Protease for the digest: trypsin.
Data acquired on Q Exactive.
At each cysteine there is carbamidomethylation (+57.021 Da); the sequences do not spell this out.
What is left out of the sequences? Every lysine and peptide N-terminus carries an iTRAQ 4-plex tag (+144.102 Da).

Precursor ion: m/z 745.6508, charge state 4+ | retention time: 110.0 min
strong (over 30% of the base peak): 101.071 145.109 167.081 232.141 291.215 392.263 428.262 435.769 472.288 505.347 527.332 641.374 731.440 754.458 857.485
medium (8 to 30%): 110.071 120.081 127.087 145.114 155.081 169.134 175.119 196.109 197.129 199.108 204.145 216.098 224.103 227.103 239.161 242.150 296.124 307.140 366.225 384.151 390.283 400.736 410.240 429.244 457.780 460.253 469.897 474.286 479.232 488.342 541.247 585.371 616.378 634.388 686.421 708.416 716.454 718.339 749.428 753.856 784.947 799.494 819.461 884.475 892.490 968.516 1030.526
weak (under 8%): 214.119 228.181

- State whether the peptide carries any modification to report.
  Yes. Modification(s): phosphorylation on S19.

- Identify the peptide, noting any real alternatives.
  SPVVNLPDKTTGASQLQGS[+79.9663]PEITK
Probability correct: 0.99

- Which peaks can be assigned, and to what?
  291.22 (y1 +K), 392.26 (y2 +T), 505.35 (y3 +I), 634.39 (y4 +E), 731.44 (y5 +P), 366.23 (y5^2+), 884.48 (y22^3+), 232.14 (b1 +S), 428.26 (b3 +PV), 527.33 (b4 +V), 641.37 (b5 +N), 754.46 (b6 +L), 749.43 (b12^2+), 784.95 (b13^2+ +A), 892.49 (b15^2+ +SQ), 616.38 (y4-18), 400.74 (y6-98^2+), 857.49 (y7-98), 429.24 (y7-98^2+), 819.46 (b14-18^2+), 204.15 (a1), 169.13 (internal PV-28), 197.13 (internal PV), 199.11 (internal PE-28), 214.12 (internal VN), 216.10 (internal SQ), 227.10 (internal PE), 242.15 (internal QL), 410.24 (internal PVVN), 101.07 (imm. Q), 145.11 (intact tag)

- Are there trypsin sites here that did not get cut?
  Cleavage did not occur after K9; the total is 1.

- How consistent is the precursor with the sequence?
  Error in ppm: +1.7 (calculated m/z 745.6496).